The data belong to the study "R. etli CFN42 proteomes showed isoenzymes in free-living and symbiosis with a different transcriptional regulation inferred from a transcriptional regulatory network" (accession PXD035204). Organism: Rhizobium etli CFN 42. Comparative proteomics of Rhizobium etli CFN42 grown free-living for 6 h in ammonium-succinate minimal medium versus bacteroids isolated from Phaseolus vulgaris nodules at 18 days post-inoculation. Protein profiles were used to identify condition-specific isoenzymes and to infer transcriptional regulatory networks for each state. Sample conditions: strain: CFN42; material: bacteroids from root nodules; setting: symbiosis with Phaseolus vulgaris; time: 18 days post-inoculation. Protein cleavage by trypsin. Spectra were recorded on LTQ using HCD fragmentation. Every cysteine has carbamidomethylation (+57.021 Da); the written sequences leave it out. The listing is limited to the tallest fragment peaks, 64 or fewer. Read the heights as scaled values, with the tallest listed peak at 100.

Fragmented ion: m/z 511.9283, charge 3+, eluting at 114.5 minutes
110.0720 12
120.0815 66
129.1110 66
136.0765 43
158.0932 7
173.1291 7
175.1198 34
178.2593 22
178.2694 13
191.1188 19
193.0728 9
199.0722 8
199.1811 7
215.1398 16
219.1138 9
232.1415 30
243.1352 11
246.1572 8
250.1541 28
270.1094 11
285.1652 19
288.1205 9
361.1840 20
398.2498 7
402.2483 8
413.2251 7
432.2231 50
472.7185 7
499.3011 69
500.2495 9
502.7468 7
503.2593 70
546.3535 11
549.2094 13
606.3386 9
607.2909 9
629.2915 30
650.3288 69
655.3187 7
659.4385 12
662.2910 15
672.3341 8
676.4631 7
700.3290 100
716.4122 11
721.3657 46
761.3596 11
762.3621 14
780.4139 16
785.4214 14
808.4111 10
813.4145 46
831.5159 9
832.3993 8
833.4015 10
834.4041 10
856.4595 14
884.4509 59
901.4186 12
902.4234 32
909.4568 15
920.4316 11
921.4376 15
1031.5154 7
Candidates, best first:
- RDLDEALAFAAEGR (confidence 99%)
PTMs: none
Cleavages seen: 10 of 13
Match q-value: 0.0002
Protein: alcohol dehydrogenase (adhA2, Q2K1F3)
Residues whose order the peaks leave open: R1-D4
Annotation: immonium F at 120.0815, y1-17 at 158.0932, y1 at 175.1198, internal-AF-28 at 191.1188, internal-AF at 219.1138, y2 at 232.1415, y3 at 361.1840, y4 at 432.2231, b4 at 500.2495, y5 at 503.2593, b5 at 629.2915, y6 at 650.3288, a6 at 672.3341, b6 at 700.3290, y7 at 721.3657, a7 at 785.4214, b7 at 813.4145, a8 at 856.4595, b8 at 884.4509, b9 at 1031.5154